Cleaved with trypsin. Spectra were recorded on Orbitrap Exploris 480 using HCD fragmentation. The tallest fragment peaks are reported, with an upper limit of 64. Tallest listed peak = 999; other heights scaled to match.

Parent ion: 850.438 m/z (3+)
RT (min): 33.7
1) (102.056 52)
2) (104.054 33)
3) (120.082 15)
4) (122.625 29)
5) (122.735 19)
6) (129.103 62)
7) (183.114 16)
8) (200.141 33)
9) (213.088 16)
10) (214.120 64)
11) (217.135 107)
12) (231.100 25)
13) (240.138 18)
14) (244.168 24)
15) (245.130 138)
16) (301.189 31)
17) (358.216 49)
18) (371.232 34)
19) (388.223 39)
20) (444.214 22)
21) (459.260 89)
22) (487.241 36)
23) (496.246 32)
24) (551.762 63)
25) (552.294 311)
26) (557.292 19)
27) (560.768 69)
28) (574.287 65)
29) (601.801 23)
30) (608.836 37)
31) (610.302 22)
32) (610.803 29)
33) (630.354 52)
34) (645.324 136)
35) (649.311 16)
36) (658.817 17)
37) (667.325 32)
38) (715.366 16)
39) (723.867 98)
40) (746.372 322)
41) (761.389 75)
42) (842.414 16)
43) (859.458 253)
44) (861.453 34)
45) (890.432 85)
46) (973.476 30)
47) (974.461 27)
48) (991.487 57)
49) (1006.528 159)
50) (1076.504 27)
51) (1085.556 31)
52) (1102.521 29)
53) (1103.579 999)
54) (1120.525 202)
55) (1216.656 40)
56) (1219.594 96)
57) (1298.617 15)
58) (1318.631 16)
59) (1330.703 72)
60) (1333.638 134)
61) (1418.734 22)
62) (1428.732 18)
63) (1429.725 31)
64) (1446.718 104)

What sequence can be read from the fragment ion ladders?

Precursor neutral mass is 2548.292 Da (m/z 850.438, charge state 3+).

y ladder from the C-terminus, baseline water + proton = 19.018:
y2 244.168: +225.150 = maybe K + P; order not shown
y3 301.189: +57.021 = G
y4 388.223: +87.034 = S
y5 459.260: +71.037 = A
y6 574.287: +115.027 = D
y7 645.324: +71.037 = A
y8 746.372: +101.048 = T
y9 859.458: +113.086 = L/I
y10 1006.528: +147.070 = F
y11 1103.579: +97.051 = P
y12 1216.656: +113.077 = L/I
y13 1330.703: +114.047 = N
Step from the final y ion to the whole peptide (MH+): 1218.60 = an unread stretch

Reading the b ions from the N-terminus, with a proton (1.007) as the start:
b ion 371.232: +370.225 = an unread stretch
b ion 630.354: +259.122 = maybe C + R, or K + M; order not shown
b ion 761.389: +131.035 = M
b ion 890.432: +129.043 = E
b ion 991.487: +101.055 = T
b ion 1120.525: +129.038 = E
b ion 1219.594: +99.069 = V
b ion 1333.638: +114.044 = N
b ion 1446.718: +113.080 = L/I

Partial sequence: {370.225}{259.122}METEVNLPFLTADASG{225.150}. Each L may be isoleucine.

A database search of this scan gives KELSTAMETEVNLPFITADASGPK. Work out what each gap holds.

- KEL: calculated 370.222, observed 370.225
- STA: calculated 259.117, observed 259.122
- PK: calculated 225.148, observed 225.150
The peptide's calculated mass is 2548.273 Da.

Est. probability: 99%
Interpreted peaks: {"immonium E": 102.056, "immonium M": 104.054, "immonium F": 120.082, "y1-H2O": 129.103, "internal ET-H2O": 213.088, "internal VN": 214.120, "internal PF-CO": 217.135, "internal ET": 231.100, "b2-H2O": 240.138, "y2": 244.168, "internal PF": 245.130, "y3": 301.189, "internal LPF": 358.216, "b3": 371.232, "y4": 388.223, "internal TEVN": 444.214, "y5": 459.260, "b9-H2O 2+": 487.241, "b9 2+": 496.246, "b10-H2O 2+": 551.762, "y11 2+": 552.294, "b10 2+": 560.768, "y6": 574.287, "y12 2+": 608.836, "b11 2+": 610.302, "b11 2+ isotope": 610.803, "b6": 630.354, "y7": 645.324, "b12-NH3 2+": 658.817, "b12 2+": 667.325, "b13 2+": 723.867, "y8": 746.372, "b7": 761.389, "y9": 859.458, "b8": 890.432, "b9-H2O": 973.476, "b9-NH3": 974.461, "b9": 991.487, "y10": 1006.528, "b10-H2O": 1102.521, "y11": 1103.579, "b10": 1120.525, "y12": 1216.656, "b11": 1219.594, "y13": 1330.703, "b12": 1333.638, "a13": 1418.734, "b13": 1446.718}